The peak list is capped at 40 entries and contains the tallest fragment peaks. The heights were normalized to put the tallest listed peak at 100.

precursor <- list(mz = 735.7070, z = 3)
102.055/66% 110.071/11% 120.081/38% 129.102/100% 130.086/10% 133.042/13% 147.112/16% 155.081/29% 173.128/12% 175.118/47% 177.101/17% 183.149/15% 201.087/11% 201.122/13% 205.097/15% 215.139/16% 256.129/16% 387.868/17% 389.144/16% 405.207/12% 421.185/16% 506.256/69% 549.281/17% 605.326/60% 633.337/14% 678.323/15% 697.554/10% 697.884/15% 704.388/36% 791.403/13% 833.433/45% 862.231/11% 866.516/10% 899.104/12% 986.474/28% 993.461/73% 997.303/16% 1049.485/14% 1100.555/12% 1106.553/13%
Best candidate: SKDILNEADILC[+57.0215]EVVTTER [0.98]
Modified residues: carbamidomethylation on C12; Bond coverage: 9 of 18; Precursor neutral mass: 2204.099 Da; Order taken from the database: S1-D9, T17-E18
Ion assignments:
102.055/66%(immonium E) 110.071/11%(unassigned) 120.081/38%(unassigned) 129.102/100%(unassigned) 130.086/10%(unassigned) 133.042/13%(immonium C(cam)) 147.112/16%(unassigned) 155.081/29%(unassigned) 173.128/12%(int(VT-CO)) 175.118/47%(y1) 177.101/17%(unassigned) 183.149/15%(unassigned) 201.087/11%(int(EA)) 201.122/13%(int(VT)) 205.097/15%(unassigned) 215.139/16%(unassigned) 256.129/16%(unassigned) 387.868/17%(unassigned) 389.144/16%(int(C[+57.0215]EV)) 405.207/12%(y3) 421.185/16%(unassigned) 506.256/69%(y4) 549.281/17%(unassigned) 605.326/60%(y5) 633.337/14%(unassigned) 678.323/15%(b12-NH3++) 697.554/10%(unassigned) 697.884/15%(unassigned) 704.388/36%(y6) 791.403/13%(unassigned) 833.433/45%(y7) 862.231/11%(unassigned) 866.516/10%(unassigned) 899.104/12%(unassigned) 986.474/28%(b9) 993.461/73%(y8) 997.303/16%(unassigned) 1049.485/14%(unassigned) 1100.555/12%(unassigned) 1106.553/13%(y9)

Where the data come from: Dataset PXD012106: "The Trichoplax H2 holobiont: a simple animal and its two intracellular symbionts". In terms of species, the sample is from Trichoplax sp. H2. Cleaved with trypsin. Instrument used: Q Exactive. Fragmentation used: HCD.